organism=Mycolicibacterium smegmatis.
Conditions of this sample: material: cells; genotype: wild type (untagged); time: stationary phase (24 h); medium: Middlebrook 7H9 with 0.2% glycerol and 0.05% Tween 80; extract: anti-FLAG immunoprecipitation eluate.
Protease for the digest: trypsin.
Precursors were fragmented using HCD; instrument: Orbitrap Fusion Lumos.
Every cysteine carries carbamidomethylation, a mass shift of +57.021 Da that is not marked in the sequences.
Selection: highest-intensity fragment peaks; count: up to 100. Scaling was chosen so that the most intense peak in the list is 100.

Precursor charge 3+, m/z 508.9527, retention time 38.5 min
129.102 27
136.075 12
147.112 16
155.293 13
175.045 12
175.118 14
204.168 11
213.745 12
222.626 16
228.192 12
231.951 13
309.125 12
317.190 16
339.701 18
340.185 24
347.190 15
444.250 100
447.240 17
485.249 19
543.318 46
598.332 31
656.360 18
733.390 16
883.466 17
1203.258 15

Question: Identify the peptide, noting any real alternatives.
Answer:
- YLHAIIGDVVPAEK 0.99

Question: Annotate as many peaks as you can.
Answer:
444.25: y4
543.32: y5
598.33: b5
129.10: y1-18
485.25: b4
883.47: b8
147.11: y1
222.63: y4^2
347.19: y3
136.08: Y immonium

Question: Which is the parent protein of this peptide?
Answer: 3-oxosteroid 1-dehydrogenase (ksdD, A0R4S9), residues 77 to 90.

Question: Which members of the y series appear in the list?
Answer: y1, y3, y4 and y5.

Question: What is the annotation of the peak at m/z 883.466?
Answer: m/z: 883.466 | Ion: b8 | Description: the first 8 residues (YLHAIIGD), charge 1+